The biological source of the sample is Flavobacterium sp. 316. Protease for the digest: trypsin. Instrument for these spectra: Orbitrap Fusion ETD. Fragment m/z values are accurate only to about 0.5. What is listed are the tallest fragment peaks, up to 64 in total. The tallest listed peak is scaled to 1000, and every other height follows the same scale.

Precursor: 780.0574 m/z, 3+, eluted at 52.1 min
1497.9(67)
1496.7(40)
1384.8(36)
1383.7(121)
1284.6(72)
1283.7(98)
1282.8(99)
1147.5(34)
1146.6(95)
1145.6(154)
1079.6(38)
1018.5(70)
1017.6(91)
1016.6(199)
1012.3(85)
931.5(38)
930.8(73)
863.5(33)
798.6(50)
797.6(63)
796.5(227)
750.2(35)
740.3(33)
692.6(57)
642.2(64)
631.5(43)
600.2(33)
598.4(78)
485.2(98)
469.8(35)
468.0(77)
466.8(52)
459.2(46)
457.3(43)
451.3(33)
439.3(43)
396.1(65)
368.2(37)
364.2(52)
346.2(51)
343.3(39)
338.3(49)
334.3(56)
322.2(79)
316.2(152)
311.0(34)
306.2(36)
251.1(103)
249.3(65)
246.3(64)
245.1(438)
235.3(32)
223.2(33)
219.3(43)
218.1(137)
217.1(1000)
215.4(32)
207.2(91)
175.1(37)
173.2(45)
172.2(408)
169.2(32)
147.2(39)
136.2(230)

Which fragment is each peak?
136.2 [Y immonium]; 175.1 [y1]; 217.1 [a2]; 245.1 [b2]; 316.2 [b3]; 338.3 [y2]; 451.3 [a4]; 485.2 [y3]; 598.4 [y4]; 692.6 [y11²⁺]; 796.5 [y6]; 797.6 [y6+i]; 930.8 [y15²⁺]; 1012.3 [y16²⁺]; 1016.6 [y8]; 1017.6 [y8+i]; 1145.6 [y9]; 1146.6 [y9+i]; 1282.8 [y10]; 1283.7 [y10+i]; 1383.7 [y11]; 1384.8 [y11+i]; 1496.7 [y12]

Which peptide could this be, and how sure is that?
MLAYSYILTHEGYPTIFYR (prob. 99%)